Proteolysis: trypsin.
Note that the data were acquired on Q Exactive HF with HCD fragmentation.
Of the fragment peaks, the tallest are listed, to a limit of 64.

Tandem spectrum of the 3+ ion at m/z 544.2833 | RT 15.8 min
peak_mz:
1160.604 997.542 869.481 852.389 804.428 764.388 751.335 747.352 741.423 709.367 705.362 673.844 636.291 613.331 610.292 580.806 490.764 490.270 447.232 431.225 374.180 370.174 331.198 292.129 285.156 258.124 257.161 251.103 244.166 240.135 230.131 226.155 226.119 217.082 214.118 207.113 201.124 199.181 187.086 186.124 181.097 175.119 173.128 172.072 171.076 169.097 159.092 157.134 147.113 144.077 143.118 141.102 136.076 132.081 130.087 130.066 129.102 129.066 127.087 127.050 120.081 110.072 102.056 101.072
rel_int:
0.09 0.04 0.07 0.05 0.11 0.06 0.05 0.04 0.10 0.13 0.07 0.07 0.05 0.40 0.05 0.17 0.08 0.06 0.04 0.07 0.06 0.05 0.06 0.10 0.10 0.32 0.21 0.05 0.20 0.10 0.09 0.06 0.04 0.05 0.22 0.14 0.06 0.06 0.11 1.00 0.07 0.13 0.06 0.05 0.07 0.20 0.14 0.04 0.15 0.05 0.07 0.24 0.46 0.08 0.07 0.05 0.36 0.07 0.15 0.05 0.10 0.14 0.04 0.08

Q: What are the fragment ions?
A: 101.07 = imm. Q; 129.10 = y1-H2O; 130.09 = y1-NH3; 136.08 = imm. Y; 147.11 = y1; 159.09 = imm. W; 186.12 = a2; 214.12 = b2; 226.16 = y2-H2O; 230.13 = y4^2; 244.17 = y2; 257.16 = a3; 258.12 = internal-AW; 285.16 = b3; 292.13 = internal-YQ; 331.20 = y3; 370.17 = internal-PGQS; 490.27 = y9-H2O^2; 490.76 = y9-NH3^2; 580.81 = y10^2; 613.33 = y6; 673.84 = y11^2; 709.37 = y12^2; 741.42 = y7; 869.48 = y8; 997.54 = y9; 1160.60 = y10

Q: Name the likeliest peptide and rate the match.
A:
* NVAWYQQKPGQSPK | high

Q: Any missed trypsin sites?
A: No site was missed.

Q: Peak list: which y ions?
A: y1, y2, y3, y4, y6, y7, y8, y9, y10, y11 and y12.

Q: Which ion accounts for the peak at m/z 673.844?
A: It is y11^2 at m/z 673.844: the last 11 residues (WYQQKPGQSPK), charge 2+.